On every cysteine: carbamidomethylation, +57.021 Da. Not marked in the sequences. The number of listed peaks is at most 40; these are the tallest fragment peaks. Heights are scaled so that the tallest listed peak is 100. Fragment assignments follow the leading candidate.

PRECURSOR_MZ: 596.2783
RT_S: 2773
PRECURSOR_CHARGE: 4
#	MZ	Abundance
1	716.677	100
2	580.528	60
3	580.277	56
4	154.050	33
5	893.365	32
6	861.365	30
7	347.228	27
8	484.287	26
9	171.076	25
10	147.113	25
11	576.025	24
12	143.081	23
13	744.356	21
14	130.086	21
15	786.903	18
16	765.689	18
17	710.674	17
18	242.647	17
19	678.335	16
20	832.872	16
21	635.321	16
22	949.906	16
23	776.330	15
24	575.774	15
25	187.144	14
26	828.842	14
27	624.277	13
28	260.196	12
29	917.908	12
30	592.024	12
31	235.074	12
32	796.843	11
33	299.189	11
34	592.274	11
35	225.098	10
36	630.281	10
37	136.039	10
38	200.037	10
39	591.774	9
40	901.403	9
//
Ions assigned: y17+++ = 716.68; precursor-CH4SO++++ iso1 = 580.53; precursor-CH4SO++++ = 580.28; b14++ = 893.37; y3 = 347.23; y4 = 484.29; b2-CH4SO = 171.08; y1 = 147.11; y1-NH3 = 130.09; y18+++ = 765.69; y4++ = 242.65; y16+++ = 678.34; y15+++ = 635.32; b15++ = 949.91; b13++ = 828.84; y2 = 260.20; precursor-NH3++++ = 592.02; b2 = 235.07; y5++ = 299.19; precursor-NH3++++ iso1 = 592.27; internal-HS = 225.10; precursor-H2O++++ = 591.77
Top hit: SM[+15.9949]DESRLDREYEEEIHSLK - 0.99
Modified residues: oxidation on M2
Formula: C98H156N28O39S
Precursor mass error: +1.5 ppm
Explained intensity: 64%
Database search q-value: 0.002
Protein match: SynGAP alpha2 isoform (Syngap1, A0A2S1B6B8)
Position in protein: 1168-1186
Species: Mus musculus
Stretches of unproven order: S5-E13

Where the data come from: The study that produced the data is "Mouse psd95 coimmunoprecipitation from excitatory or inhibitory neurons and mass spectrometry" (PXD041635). The sample comes from Mus musculus. Conditions of this sample: genotype: PSD95-GFP knock-in, Cre in CaMKII excitatory neurons; neuron type: excitatory; extract: GFP nanobody pull-down of PSD95 complexes. The proteins were cleaved with trypsin. Fragmentation: HCD; instrument: LTQ.